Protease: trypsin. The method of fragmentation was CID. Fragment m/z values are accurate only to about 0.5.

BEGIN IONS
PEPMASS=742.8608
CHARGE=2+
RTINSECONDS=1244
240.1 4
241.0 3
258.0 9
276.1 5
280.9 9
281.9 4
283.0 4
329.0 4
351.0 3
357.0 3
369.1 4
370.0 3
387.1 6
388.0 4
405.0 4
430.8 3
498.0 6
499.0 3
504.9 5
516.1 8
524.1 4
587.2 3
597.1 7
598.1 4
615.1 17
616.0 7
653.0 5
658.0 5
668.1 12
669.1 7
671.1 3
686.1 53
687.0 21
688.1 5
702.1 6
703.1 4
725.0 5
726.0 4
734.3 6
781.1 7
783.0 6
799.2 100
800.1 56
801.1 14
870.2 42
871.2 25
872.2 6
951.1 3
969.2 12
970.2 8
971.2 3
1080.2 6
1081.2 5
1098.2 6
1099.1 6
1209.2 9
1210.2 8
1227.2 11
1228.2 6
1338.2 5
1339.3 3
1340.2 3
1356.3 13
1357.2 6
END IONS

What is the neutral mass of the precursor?
Neutral mass: 1483.707 Da; formula: (m/z − 1.00728) × 2.

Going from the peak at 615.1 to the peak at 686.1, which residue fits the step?
Gap 71.0: alanine (A), residue mass 71.0.

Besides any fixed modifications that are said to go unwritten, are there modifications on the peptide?
The answer is no.

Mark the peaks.
| m/z | ion |
|---|---|
| 276.1 | y2 |
| 405.0 | y3 |
| 702.1 | y6 |
| 799.2 | y7 |
| 870.2 | y8 |
| 969.2 | y9 |
| 1098.2 | y10 |
| 1227.2 | y11 |
| 1356.3 | y12 |
| 258.0 | b2 |
| 516.1 | b4 |
| 615.1 | b5 |
| 686.1 | b6 |
| 783.0 | b7 |
| 1209.2 | b11 |
| 781.1 | y7-18 |
| 240.1 | b2-18 |
| 369.1 | b3-18 |
| 498.0 | b4-18 |
| 597.1 | b5-18 |
| 668.1 | b6-18 |
| 616.0 | b5 isotope |
| 687.0 | b6 isotope |
| 703.1 | y6 isotope |
| 800.1 | y7 isotope |
| 871.2 | y8 isotope |
| 970.2 | y9 isotope |
| 1210.2 | b11 isotope |
| 1228.2 | y11 isotope |
| 1357.2 | y12 isotope |

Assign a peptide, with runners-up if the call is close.
- KEEEVAPPAEEEK (99%)

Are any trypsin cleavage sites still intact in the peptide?
After K1; 1 in total.

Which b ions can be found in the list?
b2, b4, b5, b6, b7 and b11.